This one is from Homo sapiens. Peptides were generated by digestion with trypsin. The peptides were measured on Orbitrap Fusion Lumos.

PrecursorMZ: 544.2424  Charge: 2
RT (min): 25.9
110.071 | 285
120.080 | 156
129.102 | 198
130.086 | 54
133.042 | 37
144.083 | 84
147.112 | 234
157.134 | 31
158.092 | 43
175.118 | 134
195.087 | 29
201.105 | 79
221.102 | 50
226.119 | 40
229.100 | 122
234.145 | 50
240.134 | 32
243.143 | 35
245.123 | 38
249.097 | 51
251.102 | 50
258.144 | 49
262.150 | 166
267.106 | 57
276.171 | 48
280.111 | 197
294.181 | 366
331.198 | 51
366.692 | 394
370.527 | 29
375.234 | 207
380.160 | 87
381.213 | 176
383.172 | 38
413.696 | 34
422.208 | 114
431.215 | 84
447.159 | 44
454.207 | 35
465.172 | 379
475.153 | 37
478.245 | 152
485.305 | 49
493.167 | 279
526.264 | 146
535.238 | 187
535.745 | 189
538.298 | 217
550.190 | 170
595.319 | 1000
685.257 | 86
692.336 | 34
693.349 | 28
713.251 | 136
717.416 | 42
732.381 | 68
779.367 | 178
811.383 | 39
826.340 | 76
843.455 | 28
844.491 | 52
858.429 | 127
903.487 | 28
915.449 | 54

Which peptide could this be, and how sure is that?
[Gln->pyro-Glu]-QDEHGYISR, probability 99%

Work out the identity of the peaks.
175.118 [y1] | 262.150 [y2] | 375.234 [y3] | 538.298 [y4] | 595.319 [y5] | 732.381 [y6] | 366.692 [y6(2+)] | 431.215 [y7(2+)] | 493.167 [b4] | 550.190 [b5] | 713.251 [b6] | 826.340 [b7] | 158.092 [y1-17] | 245.123 [y2-17] | 422.208 [y7-18(2+)] | 475.153 [b4-18] | 465.172 [a4] | 685.257 [a6] | 535.238 [p-18(2+)] | 195.087 [int HG] | 249.097 [int EH-18] | 267.106 [int EH] | 110.071 [H immonium] | 535.745 [p-18(2+) M+1]

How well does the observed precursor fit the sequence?
Using the theoretical m/z of 544.2438, one obtains an error of -2.6 ppm.

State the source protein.
Heat shock protein beta-1 (HSPB1, P04792), residues 128 to 136.

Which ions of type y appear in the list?
y1, y2, y3, y4, y5, y6 and y7.

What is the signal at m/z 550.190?
For m/z 550.190, the assignment is b5: the first 5 residues (QDEHG), charge 1+.